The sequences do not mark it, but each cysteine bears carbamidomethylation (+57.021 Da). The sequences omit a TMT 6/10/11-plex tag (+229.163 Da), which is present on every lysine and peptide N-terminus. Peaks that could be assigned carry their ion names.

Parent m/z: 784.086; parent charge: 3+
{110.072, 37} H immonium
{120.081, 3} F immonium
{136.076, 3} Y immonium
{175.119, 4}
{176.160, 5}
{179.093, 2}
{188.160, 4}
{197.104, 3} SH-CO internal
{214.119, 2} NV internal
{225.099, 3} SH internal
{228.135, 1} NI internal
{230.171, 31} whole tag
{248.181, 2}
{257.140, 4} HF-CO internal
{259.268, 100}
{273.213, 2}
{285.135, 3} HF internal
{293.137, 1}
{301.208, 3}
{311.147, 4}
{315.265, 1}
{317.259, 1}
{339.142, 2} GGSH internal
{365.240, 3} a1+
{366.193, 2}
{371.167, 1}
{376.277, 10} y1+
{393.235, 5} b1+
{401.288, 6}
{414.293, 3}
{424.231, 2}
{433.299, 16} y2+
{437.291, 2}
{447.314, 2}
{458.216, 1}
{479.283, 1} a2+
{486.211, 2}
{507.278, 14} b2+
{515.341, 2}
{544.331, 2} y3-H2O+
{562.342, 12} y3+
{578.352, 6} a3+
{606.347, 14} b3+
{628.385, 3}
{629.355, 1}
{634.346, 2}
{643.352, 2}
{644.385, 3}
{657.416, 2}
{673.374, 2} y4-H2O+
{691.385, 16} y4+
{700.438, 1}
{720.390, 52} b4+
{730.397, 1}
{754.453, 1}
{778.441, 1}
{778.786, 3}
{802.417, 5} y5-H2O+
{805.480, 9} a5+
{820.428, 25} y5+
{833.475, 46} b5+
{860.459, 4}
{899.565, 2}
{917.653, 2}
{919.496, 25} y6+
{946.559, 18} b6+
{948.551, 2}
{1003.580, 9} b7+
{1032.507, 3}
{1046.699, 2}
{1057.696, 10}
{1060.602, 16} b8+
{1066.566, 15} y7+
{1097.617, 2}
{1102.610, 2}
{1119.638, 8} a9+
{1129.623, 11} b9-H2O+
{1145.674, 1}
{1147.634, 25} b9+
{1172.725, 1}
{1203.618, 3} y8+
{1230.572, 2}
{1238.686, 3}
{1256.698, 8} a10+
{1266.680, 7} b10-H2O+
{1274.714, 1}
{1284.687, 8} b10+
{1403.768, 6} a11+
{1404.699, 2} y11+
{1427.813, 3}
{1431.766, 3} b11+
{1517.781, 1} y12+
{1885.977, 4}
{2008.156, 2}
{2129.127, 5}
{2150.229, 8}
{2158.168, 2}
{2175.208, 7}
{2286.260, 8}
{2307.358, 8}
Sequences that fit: {"YNVNIIGGSHFVEEEGK": "99%"}
Formula: C100[13C]8H166N24[15N]2O32; Calculated monoisotopic mass: 2349.2371 Da; Matched intensity: 66%; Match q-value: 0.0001; Measured neutral mass: 2349.236 Da
Likely interfering peptide: ALTETDGDM(ox)DKAIDLLR (3+), giving y1+ (175.119) | y3+ (401.288) | b2+ (414.293) | b3+ (515.341) | b4+ (644.385) | y6+ (700.438) | b6+ (860.459) | b8+ (1032.507) | y7+ (1057.696) | y8+ (1172.725)

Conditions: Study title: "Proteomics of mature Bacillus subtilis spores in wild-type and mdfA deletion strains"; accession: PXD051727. The origin of the sample is Bacillus subtilis PY79. Sample conditions: strain: PY79; material: mature spores; extract: high pH reversed-phase peptide fraction; fraction: 3. Cleavage enzyme: trypsin. Run on Orbitrap Fusion.